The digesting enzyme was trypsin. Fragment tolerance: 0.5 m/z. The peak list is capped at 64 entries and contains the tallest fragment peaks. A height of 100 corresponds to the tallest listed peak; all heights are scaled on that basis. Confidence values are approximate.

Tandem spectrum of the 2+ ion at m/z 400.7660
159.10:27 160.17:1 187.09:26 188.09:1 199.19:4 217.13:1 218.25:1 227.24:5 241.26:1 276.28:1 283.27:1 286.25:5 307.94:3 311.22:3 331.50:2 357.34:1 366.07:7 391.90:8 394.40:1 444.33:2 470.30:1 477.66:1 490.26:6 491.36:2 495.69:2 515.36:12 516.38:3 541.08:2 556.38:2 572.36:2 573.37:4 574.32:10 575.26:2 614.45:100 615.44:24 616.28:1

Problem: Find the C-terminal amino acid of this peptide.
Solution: Lysine [K].

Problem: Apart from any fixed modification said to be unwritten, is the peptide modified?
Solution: No, nothing to report.

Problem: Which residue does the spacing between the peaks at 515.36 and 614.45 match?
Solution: Observed 99.09, residue mass 99.07, matched to valine (V).

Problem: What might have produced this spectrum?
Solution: SVVALIAK - 99%

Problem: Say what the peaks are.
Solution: 159.10 [a(2)], 187.09 [b(2)], 286.25 [b(3)], 307.94 [y(6)^2], 391.90 [precursor-18^2], 515.36 [y(5)], 516.38 [y(5) iso1], 614.45 [y(6)], 615.44 [y(6) iso1]

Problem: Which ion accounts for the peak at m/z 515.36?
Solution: The peak at m/z 515.36 comes from y(5), that is, the last 5 residues (ALIAK), charge 1+.